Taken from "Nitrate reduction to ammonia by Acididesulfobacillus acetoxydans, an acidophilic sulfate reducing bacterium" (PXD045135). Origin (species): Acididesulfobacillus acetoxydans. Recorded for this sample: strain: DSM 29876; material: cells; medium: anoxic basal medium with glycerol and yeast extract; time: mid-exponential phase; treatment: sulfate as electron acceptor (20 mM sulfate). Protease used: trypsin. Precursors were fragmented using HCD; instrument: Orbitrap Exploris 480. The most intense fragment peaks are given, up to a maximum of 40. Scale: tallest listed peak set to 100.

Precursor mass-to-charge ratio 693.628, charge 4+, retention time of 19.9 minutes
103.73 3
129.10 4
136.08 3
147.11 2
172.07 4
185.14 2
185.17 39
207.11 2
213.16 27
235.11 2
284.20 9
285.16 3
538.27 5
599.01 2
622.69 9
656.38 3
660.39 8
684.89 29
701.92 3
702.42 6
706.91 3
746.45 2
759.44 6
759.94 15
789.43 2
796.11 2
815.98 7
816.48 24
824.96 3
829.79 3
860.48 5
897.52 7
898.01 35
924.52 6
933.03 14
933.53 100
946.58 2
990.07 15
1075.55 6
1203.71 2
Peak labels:
y10 1075.55
y10++ 538.27
y1-H2O 129.10
b2 172.07
imm Y 136.08
b3 285.16
y22+++ 829.79
y21+++ 796.11
y1 147.11
Likeliest peptide: NGITPQTIRKPVYEVPEATMAAEKK
Confidence: 0.60
Other candidates: anything else [0.40]